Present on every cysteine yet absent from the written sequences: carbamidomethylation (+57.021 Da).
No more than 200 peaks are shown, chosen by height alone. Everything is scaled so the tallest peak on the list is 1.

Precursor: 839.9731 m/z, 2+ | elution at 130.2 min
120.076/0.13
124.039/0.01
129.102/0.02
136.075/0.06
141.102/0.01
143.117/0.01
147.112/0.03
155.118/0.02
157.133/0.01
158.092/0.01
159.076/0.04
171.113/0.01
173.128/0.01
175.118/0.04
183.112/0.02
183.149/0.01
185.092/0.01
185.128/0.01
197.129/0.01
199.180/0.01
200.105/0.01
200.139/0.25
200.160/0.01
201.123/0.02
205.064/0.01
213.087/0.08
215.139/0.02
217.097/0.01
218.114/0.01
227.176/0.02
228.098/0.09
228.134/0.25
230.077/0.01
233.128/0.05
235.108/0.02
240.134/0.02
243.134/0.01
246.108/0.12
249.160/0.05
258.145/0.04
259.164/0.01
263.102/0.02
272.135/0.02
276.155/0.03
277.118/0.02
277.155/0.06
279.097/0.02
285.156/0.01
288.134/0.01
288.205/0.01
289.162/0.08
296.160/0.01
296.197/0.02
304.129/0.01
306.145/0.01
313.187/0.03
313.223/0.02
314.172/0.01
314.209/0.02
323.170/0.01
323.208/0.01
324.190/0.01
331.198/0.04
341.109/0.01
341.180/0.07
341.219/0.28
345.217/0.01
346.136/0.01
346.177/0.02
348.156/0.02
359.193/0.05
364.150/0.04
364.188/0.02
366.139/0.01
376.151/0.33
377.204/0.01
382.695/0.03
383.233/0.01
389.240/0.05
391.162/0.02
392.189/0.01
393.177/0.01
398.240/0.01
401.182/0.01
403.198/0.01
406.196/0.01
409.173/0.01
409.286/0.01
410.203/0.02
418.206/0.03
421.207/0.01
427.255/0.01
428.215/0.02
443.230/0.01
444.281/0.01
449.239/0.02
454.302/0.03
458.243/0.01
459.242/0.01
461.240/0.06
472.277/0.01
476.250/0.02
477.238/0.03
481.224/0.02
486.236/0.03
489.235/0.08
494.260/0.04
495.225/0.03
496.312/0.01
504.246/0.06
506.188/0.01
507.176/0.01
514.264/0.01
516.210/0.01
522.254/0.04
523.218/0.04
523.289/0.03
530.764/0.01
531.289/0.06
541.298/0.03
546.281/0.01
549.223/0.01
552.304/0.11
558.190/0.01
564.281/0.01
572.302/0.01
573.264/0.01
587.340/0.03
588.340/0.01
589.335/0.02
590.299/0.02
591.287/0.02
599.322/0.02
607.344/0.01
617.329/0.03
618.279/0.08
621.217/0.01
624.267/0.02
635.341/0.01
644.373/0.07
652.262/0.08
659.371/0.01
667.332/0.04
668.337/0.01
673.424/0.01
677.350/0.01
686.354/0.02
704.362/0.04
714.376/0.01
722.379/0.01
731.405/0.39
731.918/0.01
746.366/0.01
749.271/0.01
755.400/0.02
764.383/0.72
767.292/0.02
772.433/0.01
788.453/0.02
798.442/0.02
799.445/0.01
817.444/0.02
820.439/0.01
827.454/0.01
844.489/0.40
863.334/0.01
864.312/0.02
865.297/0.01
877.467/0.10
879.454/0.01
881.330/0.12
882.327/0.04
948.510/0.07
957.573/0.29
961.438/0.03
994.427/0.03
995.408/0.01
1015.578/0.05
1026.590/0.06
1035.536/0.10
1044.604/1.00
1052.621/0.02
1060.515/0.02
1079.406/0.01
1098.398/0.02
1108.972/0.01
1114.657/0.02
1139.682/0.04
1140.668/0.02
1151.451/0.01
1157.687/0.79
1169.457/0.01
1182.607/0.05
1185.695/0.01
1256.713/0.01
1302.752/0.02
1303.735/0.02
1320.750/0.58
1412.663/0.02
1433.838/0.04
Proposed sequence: TGSLYLSLISLLENR, very high
PTMs: none
Formula: C75H127N19O24
Precursor error: +0.9 ppm
Matched intensity: 51%
Cleavages seen: 13 of 14
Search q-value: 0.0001
Precursor neutral mass: 1677.932 Da
Termini: one end was not made by the enzyme
Labelled peaks:
* 136.075 = Imm-Y
* 158.092 = y1-NH3
* 159.076 = b2
* 173.128 = internal-SL-CO
* 175.118 = y1
* 183.112 = internal-SL-H2O
* 199.180 = internal-LI-CO
* 201.123 = internal-SL
* 215.139 = internal-LE-CO
* 218.114 = a3
* 227.176 = internal-LI
* 228.098 = b3-H2O
* 240.134 = internal-GSL-H2O
* 243.134 = internal-LE
* 246.108 = b3
* 249.160 = internal-LY-CO
* 258.145 = internal-GSL
* 272.135 = y2-NH3
* 277.155 = internal-LY
* 289.162 = y2
* 296.197 = internal-LSL-H2O
* 314.209 = internal-LSL
* 331.198 = a4
* 341.180 = b4-H2O
* 346.177 = internal-SLY-H2O
* 359.193 = b4
* 364.188 = internal-SLY
* 401.182 = y3-NH3
* 418.206 = y3
* 421.207 = internal-GSLY
* 494.260 = a5
* 504.246 = b5-H2O
* 514.264 = y4-NH3
* 522.254 = b5
* 531.289 = y4
* 607.344 = a6
* 617.329 = b6-H2O
* 635.341 = b6
* 644.373 = y5
* 704.362 = b7-H2O
* 714.376 = y6-NH3
* 731.405 = y6
* 817.444 = b8-H2O
* 827.454 = y7-NH3
* 844.489 = y7
* 957.573 = y8
* 1026.590 = y9-H2O
* 1044.604 = y9
* 1139.682 = y10-H2O
* 1140.668 = y10-NH3
* 1157.687 = y10
* 1302.752 = y11-H2O
* 1303.735 = y11-NH3
* 1320.750 = y11
* 1433.838 = y12

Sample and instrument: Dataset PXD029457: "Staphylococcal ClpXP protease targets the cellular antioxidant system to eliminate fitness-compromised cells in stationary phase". Material from Staphylococcus aureus was analysed. Protease for the digest: trypsin. Acquired on Orbitrap Fusion Lumos.